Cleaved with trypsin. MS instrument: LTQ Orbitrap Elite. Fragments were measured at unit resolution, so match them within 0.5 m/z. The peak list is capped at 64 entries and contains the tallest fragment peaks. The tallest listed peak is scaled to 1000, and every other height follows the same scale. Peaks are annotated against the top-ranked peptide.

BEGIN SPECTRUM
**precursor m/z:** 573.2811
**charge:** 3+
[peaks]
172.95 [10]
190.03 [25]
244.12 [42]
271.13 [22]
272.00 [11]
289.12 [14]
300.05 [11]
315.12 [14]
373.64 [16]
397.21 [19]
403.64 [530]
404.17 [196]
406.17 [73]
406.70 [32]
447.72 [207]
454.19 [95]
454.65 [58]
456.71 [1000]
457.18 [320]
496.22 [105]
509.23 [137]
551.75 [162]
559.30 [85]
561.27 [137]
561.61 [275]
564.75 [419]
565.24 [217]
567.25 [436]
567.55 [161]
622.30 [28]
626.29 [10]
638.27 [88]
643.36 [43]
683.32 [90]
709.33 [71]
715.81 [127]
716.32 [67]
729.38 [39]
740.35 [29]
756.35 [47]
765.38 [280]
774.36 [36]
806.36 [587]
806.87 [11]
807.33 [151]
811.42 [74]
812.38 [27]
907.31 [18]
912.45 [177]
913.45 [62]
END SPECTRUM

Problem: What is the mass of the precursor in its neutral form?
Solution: Taking the proton mass 1.00728 off the m/z and then multiplying by 3 gives 1716.821 Da.

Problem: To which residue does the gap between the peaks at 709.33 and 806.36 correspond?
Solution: Peak-to-peak difference 97.03; matches proline (P), residue mass 97.05.

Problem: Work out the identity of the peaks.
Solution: y2+ 244.12 | b3+ 271.13 | y7++ 403.64 | b9++ 406.17 | b10-H2O++ 447.72 | y8++ 454.19 | b10++ 456.71 | b11-H2O++ 496.22 | y10-H2O++ 509.23 | parent-H2O+++ 567.25 | b13++ 622.30 | y5+ 638.27 | b7+ 683.32 | y6+ 709.33 | y14-NH3++ or y14-H2O++ 715.81 | b8+ 740.35 | y7+ 806.36 | b9+ 811.42 | b9+ iso1 812.38 | b10+ 912.45 | b10+ iso1 913.45

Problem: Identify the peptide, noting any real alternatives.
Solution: GGRPVTDGATPAYC[Carbamidomethyl]APK
Match confidence: 0.99

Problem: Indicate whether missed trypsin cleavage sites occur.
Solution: No missed sites.

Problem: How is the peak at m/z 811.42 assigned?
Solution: At m/z 811.42 the ion is b9+, which denotes the first 9 residues (GGRPVTDGA), charge 1+.